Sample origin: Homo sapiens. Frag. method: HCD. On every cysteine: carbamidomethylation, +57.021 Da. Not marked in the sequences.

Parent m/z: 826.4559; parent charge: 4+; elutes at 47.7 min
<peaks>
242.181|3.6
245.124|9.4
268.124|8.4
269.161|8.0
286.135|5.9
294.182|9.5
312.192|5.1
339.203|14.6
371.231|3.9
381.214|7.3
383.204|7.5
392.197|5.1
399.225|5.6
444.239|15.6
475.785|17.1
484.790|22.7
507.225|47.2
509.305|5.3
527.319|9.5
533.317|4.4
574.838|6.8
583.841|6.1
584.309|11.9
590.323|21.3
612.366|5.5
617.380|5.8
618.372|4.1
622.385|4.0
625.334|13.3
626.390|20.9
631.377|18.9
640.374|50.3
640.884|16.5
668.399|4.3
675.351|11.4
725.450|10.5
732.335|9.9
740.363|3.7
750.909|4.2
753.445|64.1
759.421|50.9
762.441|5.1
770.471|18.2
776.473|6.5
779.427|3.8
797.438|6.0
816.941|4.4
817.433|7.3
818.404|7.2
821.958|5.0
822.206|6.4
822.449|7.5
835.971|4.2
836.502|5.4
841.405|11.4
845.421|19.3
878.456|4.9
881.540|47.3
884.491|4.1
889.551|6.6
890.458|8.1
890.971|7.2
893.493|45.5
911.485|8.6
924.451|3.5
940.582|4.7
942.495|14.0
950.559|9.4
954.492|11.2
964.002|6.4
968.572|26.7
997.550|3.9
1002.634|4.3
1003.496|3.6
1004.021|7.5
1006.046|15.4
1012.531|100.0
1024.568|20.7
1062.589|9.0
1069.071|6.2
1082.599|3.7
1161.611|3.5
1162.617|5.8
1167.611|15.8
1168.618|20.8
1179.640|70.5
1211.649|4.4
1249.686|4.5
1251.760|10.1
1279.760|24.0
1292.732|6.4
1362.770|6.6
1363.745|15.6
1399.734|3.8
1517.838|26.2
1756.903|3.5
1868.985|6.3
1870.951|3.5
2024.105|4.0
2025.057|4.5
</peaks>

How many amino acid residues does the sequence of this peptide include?
The peptide has 29 residues.

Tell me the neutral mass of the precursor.
It comes to 3301.794 Da, via (m/z − 1.00728) × 4.

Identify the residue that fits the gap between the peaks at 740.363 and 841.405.
The gap equals 101.042 and corresponds to threonine (T), which has a residue mass of 101.048.

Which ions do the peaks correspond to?
269.161 = y2, 383.204 = y3, 625.334 = y5, 740.363 = y6, 841.405 = y7, 954.492 = y8, 1179.640 = y10, 590.323 = y10²⁺, 1292.732 = y11, 1517.838 = y13, 759.421 = y13²⁺, 816.941 = y14²⁺, 964.002 = y16²⁺, 1012.531 = y17²⁺, 675.351 = y17³⁺, 1069.071 = y18²⁺, 1211.649 = y21²⁺, 997.550 = y26³⁺, 444.239 = b4, 753.445 = b7, 881.540 = b8, 968.572 = b9, 484.790 = b9²⁺, 533.317 = b10²⁺, 583.841 = b11²⁺, 1279.760 = b12, 762.441 = b14²⁺, 835.971 = b15²⁺, 893.493 = b16²⁺, 1006.046 = b18²⁺, 1062.589 = b19²⁺, 1162.617 = y10-NH3, 750.909 = y13-NH3²⁺, 1004.021 = y17-NH3²⁺, 950.559 = b9-H2O, 475.785 = b9-H2O²⁺, 574.838 = b11-H2O²⁺, 631.377 = b12-H2O²⁺, 884.491 = b16-H2O²⁺, 725.450 = a7, 940.582 = a9, 1251.760 = a12, 821.958 = prec-H2O⁴⁺, 822.206 = prec-NH3⁴⁺, 294.182 = internal PTI-H2O, 312.192 = internal PTI, 339.203 = internal PQI, 392.197 = internal PFF, 399.225 = internal SPTI, 507.225 = internal PFFD, 668.399 = internal PKLTDL, 732.335 = internal PFFDPQ

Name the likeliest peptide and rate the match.
GRVMPVLKSPTIPFFDPQIPKLTDLENLH
P(correct): 0.99

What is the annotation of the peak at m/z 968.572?
Ion: b9. m/z: 968.572. Corresponds to the first 9 residues (GRVMPVLKS), charge 1+.

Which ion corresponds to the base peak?
The peak at m/z 1012.531 belongs to y17²⁺, i.e. the last 17 residues (PFFDPQIPKLTDLENLH), charge 2+.